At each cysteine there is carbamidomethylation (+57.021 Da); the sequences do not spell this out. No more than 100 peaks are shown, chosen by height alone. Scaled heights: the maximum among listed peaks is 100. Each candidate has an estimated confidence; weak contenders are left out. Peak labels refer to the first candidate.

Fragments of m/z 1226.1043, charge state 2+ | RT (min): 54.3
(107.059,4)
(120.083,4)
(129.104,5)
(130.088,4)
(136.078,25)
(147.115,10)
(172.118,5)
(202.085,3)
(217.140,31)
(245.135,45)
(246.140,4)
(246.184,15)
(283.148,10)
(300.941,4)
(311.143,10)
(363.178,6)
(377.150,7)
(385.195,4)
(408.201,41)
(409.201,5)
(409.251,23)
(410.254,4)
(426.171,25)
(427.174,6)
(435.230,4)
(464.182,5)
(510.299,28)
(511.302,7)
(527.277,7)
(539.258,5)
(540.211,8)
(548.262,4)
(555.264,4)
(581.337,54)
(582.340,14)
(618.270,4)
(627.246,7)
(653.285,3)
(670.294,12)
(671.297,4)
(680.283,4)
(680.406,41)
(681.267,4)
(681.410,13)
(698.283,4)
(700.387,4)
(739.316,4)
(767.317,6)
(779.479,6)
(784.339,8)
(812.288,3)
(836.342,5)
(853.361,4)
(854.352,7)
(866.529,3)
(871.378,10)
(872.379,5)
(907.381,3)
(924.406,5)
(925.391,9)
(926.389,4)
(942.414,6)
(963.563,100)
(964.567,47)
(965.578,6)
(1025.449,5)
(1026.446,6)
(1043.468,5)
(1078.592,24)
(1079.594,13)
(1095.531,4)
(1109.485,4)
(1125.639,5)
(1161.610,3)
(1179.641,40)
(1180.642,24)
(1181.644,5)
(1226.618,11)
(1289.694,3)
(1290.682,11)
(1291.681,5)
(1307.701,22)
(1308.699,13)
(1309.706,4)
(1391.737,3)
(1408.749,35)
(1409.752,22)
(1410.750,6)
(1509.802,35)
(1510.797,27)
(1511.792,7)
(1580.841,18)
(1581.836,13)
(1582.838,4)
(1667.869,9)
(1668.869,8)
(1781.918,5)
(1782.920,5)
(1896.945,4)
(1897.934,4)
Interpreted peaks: 147.12 [y1] | 246.18 [y2] | 409.25 [y3] | 510.30 [y4] | 581.34 [y5] | 680.41 [y6] | 779.48 [y7] | 963.56 [y9] | 1078.59 [y10] | 1179.64 [y11] | 1307.70 [y12] | 1408.75 [y13] | 1509.80 [y14] | 1580.84 [y15] | 1667.87 [y16] | 1781.92 [y17] | 1896.95 [y18] | 245.14 [b2] | 408.20 [b3] | 670.29 [b5] | 784.34 [b6] | 871.38 [b7] | 942.41 [b8] | 1043.47 [b9] | 129.10 [y1-H2O] | 130.09 [y1-NH3] | 1289.69 [y12-H2O] | 1290.68 [y12-NH3] | 1095.53 [y20-NH3^2] | 767.32 [b6-NH3] | 853.36 [b7-H2O] | 854.35 [b7-NH3] | 924.41 [b8-H2O] | 925.39 [b8-NH3] | 1025.45 [b9-H2O] | 1026.45 [b9-NH3] | 217.14 [a2] | 202.09 [int. NS] | 283.15 [int. YF-CO] | 311.14 [int. YF] | 377.15 [int. FDN] | 426.17 [int. YFD] | 435.23 [int. VATY] | 464.18 [int. FDNS] | 539.26 [int. IYFD] | 120.08 [imm F] | 136.08 [imm Y] | 246.14 [b2 isotope] | 409.20 [b3 isotope] | 410.25 [y3 isotope] | 427.17 [int. YFD isotope] | 511.30 [y4 isotope] | 582.34 [y5 isotope] | 671.30 [b5 isotope] | 681.41 [y6 isotope] | 872.38 [b7 isotope] | 926.39 [b8-NH3 isotope] | 964.57 [y9 isotope] | 965.58 [y9 2nd isotope] | 1079.59 [y10 isotope] | 1180.64 [y11 isotope] | 1181.64 [y11 2nd isotope] | 1291.68 [y12-NH3 isotope] | 1308.70 [y12 isotope] | 1309.71 [y12 2nd isotope] | 1409.75 [y13 isotope] | 1410.75 [y13 2nd isotope] | 1510.80 [y14 isotope] | 1511.79 [y14 2nd isotope] | 1581.84 [y15 isotope] | 1582.84 [y15 2nd isotope] | 1668.87 [y16 isotope] | 1782.92 [y17 isotope] | 1897.93 [y18 isotope]
Rank 1: MIYFDNSATTQTDPSVVATYVK
Chance of being right: 0.99
Close rivals: nothing close
PTMs: none; Formula: C109H167N25O37S; Calculated mass: 2450.1675 Da; Explained intensity: 90%; Bond coverage: 19 of 21; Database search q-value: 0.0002; Taxon: Carnobacterium maltaromaticum; Neutral mass: 2450.194 Da

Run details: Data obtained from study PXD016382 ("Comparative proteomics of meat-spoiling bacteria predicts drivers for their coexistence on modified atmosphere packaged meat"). Experimental condition: material: bacterial cells; medium: meat simulation medium; time: exponential growth phase. Protease for the digest: trypsin. Instrument and fragmentation method: Q Exactive HF-X, HCD.